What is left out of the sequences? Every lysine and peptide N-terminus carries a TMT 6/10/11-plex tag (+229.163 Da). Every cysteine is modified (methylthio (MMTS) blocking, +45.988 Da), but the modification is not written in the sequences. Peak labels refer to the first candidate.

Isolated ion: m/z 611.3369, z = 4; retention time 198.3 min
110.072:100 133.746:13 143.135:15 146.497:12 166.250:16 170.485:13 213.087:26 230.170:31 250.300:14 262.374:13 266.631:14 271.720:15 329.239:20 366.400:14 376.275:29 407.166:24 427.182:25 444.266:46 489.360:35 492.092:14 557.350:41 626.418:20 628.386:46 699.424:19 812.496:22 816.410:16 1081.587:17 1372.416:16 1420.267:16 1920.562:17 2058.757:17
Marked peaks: 376.275: y(1), 489.360: y(2), 626.418: y(3), 812.496: y(4), 329.239: b(1), 444.266: b(2), 557.350: b(3), 628.386: b(4), 699.424: b(5), 213.087: internal PD, 407.166: internal HGPD, 427.182: internal PDVD, 110.072: imm H, 230.170: intact tag
Best hit: VDIAAPDVDVHGPDWHLK [99%]
Precursor mass error: +3.1 ppm | Share of listed intensity explained: 66% | Backbone bonds with an ion: 9 of 17 | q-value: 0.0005 | Measured neutral mass: 2441.318 Da

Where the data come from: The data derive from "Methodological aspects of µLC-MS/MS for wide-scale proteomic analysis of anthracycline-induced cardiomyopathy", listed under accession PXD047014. Material from Oryctolagus cuniculus was analysed. Experimental condition: strain: New Zealand White; material: left ventricular myocardium; tmt channels: daunorubicin-treated and saline control, 3 animals each. Digest: trypsin. The instrument in this experiment was Q Exactive; ions were fragmented by HCD.